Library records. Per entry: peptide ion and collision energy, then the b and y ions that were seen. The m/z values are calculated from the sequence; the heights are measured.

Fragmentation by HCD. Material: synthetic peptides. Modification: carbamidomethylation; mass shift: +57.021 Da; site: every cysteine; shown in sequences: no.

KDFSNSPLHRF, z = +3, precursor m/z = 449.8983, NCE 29
166.086: 2 (y1)
230.127: 15 (y3^2)
244.129: 6 (b2)
286.669: 2 (y4^2)
296.640: 1 (b5^2)
322.187: 20 (y2)
335.195: 76 (y5^2)
340.156: 6 (b6^2)
378.711: 20 (y6^2)
388.682: 1 (b7^2)
391.198: 5 (b3)
435.733: 7 (y7^2)
459.246: 95 (y3)
478.230: 8 (b4)
479.249: 25 (y8^2)
513.754: 1 (b9^2)
552.783: 39 (y9^2)
572.330: 46 (y4)
591.804: 1 (b10^2)
592.273: 24 (b5)
610.296: 84 (y10^2)
669.383: 100 (y5)
679.305: 32 (b6)
756.415: 13 (y6)
870.458: 7 (y7)
889.441: 3 (b8)
957.490: 8 (y8)

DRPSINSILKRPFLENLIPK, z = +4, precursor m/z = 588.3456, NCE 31
147.113: 19 (y1)
244.166: 100 (y2)
272.135: 3 (b2)
342.177: 4 (b6^2)
385.693: 10 (b7^2)
456.220: 14 (b4)
489.973: 5 (y12^3)
556.678: 3 (y14^3)
569.304: 17 (b5)
594.693: 4 (y15^3)
627.683: 23 (b16^3)
665.378: 37 (b17^3)
677.914: 11 (y11^2)
683.347: 19 (b6)
693.749: 8 (y18^3)
703.072: 5 (b18^3)
734.456: 35 (y12^2)
770.379: 21 (b7)
790.998: 7 (y13^2)
834.514: 12 (y14^2)
883.463: 4 (b8)
941.021: 20 (b16^2)
997.563: 29 (b17^2)

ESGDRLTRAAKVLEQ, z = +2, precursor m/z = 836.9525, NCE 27
147.076: 10 (y1)
389.203: 3 (y3)
545.231: 4 (b5)
593.320: 8 (b11^2)
616.366: 2 (y5)
642.891: 53 (y11^2)
699.397: 12 (b13^2)
758.441: 2 (y7)
763.918: 100 (b14^2)
772.431: 64 (y14^2)
915.464: 3 (b8)
1057.538: 2 (b10)
1128.674: 4 (y10)

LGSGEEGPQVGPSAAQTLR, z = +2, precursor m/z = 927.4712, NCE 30
171.113: 2 (b2)
175.119: 6 (y1)
258.145: 1 (b3)
288.203: 2 (y2)
389.251: 5 (y3)
444.209: 4 (b5)
517.309: 4 (y4)
573.251: 4 (b6)
588.346: 6 (y5)
612.838: 7 (y12^2)
630.273: 3 (b7)
641.349: 2 (y13^2)
659.383: 3 (y6)
705.870: 1 (y14^2)
746.416: 2 (y7)
843.468: 22 (y8)
855.384: 6 (b9)
870.929: 2 (y18^2)
900.490: 100 (y9)
954.453: 10 (b10)
999.558: 19 (y10)
1011.474: 2 (b11)
1127.617: 3 (y11)
1224.670: 22 (y12)
1266.596: 1 (b14)
1281.691: 26 (y13)
1410.734: 9 (y14)

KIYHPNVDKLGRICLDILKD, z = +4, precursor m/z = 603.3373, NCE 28
134.045: 4 (y1)
242.186: 3 (b2)
262.140: 11 (y2)
375.224: 2 (y3)
377.206: 1 (b6^2)
426.740: 1 (b7^2)
488.308: 2 (y4)
542.309: 7 (b4)
548.301: 1 (b9^2)
603.335: 100 (y5)
603.338: 100 (b15^3)
623.680: 14 (y16^3)
641.680: 12 (b16^3)
658.374: 2 (y11^2)
669.367: 1 (y17^3)
679.375: 7 (b17^3)
717.070: 4 (b18^3)
722.421: 2 (y12^2)
723.721: 8 (y18^3)
761.416: 8 (y19^3)
779.935: 2 (y13^2)
935.017: 4 (y16^2)
962.017: 5 (b16^2)
1018.559: 7 (b17^2)

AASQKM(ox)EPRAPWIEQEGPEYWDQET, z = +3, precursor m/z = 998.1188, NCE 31
120.066: 30 (y1)
143.081: 13 (b2)
230.114: 12 (b3)
249.108: 22 (y2)
358.172: 11 (b4)
377.167: 24 (y3)
486.267: 9 (b5)
492.194: 10 (y4)
508.253: 14 (b9^2)
543.772: 8 (b10^2)
592.298: 4 (b11^2)
678.273: 16 (y5)
685.338: 40 (b12^2)
741.880: 54 (b13^2)
762.345: 30 (b7)
806.401: 45 (b14^2)
841.336: 8 (y6)
870.430: 48 (b15^2)
934.952: 76 (b16^2)
963.462: 61 (b17^2)
1015.499: 8 (b9)
1067.479: 19 (y17^2)
1076.510: 100 (b19^2)
1086.536: 11 (b10)
1124.453: 13 (y9)
1158.042: 76 (b20^2)
1251.081: 20 (b21^2)
1308.595: 28 (b22^2)
1369.668: 21 (b12)
1372.624: 11 (b23^2)
1482.752: 11 (b13)

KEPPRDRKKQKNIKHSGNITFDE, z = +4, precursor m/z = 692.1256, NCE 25
148.060: 54 (y1)
263.087: 85 (y2)
410.156: 29 (y3)
511.203: 10 (y4)
714.738: 12 (b18^3)
723.378: 3 (b6)
752.433: 60 (b19^3)
786.116: 92 (b20^3)
835.138: 99 (b21^3)
836.786: 7 (y21^3)
873.481: 100 (b22^3)

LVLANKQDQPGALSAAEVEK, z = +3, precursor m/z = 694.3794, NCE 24
147.113: 21 (y1)
213.160: 66 (b2)
276.155: 11 (y2)
326.244: 13 (b3)
397.281: 8 (b4)
505.785: 10 (b9^2)
536.288: 100 (y11^2)
575.304: 16 (y5)
600.317: 14 (y12^2)
618.341: 24 (b12^2)
646.341: 22 (y6)
657.830: 9 (y13^2)
733.373: 48 (y7)
785.907: 15 (y15^2)
842.929: 17 (y16^2)
846.457: 29 (y8)
878.447: 43 (y17^2)
934.989: 92 (y18^2)
974.515: 17 (y10)
984.523: 17 (y19^2)
1010.563: 35 (b9)
1071.568: 36 (y11)